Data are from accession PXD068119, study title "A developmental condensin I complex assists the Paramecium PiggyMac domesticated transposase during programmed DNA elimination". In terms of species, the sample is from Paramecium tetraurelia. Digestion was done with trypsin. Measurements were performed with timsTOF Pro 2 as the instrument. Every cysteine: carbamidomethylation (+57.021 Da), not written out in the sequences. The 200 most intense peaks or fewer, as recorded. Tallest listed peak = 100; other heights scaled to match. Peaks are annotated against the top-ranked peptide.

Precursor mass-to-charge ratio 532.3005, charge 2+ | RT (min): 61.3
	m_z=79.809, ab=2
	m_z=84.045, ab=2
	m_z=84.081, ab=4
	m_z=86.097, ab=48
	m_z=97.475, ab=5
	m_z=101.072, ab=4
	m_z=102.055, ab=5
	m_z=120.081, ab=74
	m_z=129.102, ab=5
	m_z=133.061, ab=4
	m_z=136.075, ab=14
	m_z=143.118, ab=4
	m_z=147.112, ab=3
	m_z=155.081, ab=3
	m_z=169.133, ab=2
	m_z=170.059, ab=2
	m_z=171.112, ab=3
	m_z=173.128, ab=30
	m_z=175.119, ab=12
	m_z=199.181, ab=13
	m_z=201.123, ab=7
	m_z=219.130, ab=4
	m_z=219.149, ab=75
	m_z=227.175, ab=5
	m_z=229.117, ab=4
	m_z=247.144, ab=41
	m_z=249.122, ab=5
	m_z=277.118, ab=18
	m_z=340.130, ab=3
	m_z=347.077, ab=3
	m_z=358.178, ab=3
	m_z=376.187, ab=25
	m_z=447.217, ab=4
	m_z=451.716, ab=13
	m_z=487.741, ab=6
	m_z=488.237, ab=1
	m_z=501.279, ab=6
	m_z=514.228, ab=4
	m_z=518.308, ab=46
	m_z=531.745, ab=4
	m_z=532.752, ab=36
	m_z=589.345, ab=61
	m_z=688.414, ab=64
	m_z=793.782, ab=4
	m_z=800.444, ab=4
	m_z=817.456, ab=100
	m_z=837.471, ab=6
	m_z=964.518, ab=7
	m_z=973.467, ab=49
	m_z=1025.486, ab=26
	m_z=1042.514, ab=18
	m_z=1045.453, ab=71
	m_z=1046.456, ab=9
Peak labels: 84.045: E-H2O immonium | 102.055: E immonium | 120.081: F immonium | 143.118: internal-VA-CO | 171.112: internal-VA | 175.119: y1 | 201.123: internal-EV-CO | 219.149: a2 | 229.117: internal-EV | 247.144: b2 | 249.122: internal-FE-CO | 277.118: internal-FE | 358.178: b3-H2O | 376.187: b3 | 501.279: y4-NH3 | 518.308: y4 | 589.345: y5 | 688.414: y6 | 817.456: y7 | 964.518: y8
Peptide candidates:
1) VFEVAPVFR [confident, 99%]
Formula: C52H78N12O12
Theoretical neutral mass: 1062.5862 Da
Precursor mass error: +0.2 ppm
Precursor neutral mass: 1062.586 Da